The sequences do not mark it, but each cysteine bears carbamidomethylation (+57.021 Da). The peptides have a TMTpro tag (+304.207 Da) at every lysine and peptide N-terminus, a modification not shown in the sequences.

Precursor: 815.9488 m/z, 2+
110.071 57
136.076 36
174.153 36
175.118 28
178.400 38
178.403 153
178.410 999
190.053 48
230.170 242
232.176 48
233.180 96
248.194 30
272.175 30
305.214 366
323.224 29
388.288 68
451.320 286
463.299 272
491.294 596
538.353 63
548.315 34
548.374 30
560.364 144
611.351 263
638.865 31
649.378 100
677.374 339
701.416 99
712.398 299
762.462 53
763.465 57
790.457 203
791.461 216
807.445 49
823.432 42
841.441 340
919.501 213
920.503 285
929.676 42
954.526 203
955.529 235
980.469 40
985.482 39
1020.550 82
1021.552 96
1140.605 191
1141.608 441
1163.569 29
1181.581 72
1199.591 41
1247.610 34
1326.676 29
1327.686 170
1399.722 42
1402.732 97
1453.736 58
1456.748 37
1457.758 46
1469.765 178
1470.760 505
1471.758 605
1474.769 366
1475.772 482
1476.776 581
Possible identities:
1. WWIETCK	0.99
Chemical formula: C64[13C]14H117N13[15N]4O18S
Theoretical neutral mass: 1629.8834 Da
Cleavages seen: 6 of 6
Source protein: Ribonucleases P/MRP protein subunit POP1 (POP1, Q99575)
Protein's organism: Homo sapiens
Order not shown by the fragments: none
Ion assignments:
m/z 491.294: b1
m/z 305.214: cleaved tag
m/z 841.441: y4
m/z 677.374: b2
m/z 712.398: y3
m/z 451.320: y1
m/z 463.299: a1
m/z 611.351: y2
m/z 955.529: y5 isotope
m/z 919.501: b4
m/z 954.526: y5
m/z 790.457: b3
m/z 1140.605: y6
m/z 649.378: a2
m/z 1021.552: b5 isotope
m/z 1020.550: b5
m/z 762.462: a3
m/z 823.432: y4-H2O

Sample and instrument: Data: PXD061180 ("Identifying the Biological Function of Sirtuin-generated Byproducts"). This sample is of Homo sapiens origin. Sample details: strain: HCT116; material: cell lysate; extract: soluble fraction after 48-58 °C heat gradient; multiplexed treatments: water control, O-acetyl-ADP-ribose, ADP-ribose, nicotinamide, NAD, AMP (1 mM each). Digest: trypsin. Tandem mass spectra were obtained on Orbitrap Fusion Lumos by means of HCD fragmentation.